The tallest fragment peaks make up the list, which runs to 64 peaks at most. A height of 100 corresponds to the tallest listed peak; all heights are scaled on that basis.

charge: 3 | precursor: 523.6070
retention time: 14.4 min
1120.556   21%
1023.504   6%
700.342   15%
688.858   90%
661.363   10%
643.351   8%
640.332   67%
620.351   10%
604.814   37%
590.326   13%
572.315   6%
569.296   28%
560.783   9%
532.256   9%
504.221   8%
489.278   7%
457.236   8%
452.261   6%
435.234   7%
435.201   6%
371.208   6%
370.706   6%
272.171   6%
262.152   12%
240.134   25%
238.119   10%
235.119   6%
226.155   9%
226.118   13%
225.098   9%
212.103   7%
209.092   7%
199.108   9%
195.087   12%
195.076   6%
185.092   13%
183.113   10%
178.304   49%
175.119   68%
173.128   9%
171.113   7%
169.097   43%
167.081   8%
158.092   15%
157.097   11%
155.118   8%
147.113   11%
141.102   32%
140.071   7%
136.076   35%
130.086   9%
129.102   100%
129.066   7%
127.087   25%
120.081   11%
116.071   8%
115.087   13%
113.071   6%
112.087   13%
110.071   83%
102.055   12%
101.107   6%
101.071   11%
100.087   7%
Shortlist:
1. KPAAPTM[Oxidation]RPAPPM[Dioxidation]R	0.30
Observed mass: 1567.799 Da
Fragment assignments:
| m/z | ion |
|---|---|
| 101.107 | a1 |
| 112.087 | immonium R-NH3 |
| 158.092 | y1-NH3 |
| 175.119 | y1 |
| 226.155 | b2 |
| 435.201 | y3 |
| 435.234 | b8++ |
| 532.256 | y4 |
| 700.342 | y6 |

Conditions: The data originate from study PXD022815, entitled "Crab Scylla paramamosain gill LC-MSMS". Sample origin: Scylla paramamosain. The sample was digested using trypsin. Acquired on Orbitrap Fusion Lumos with HCD.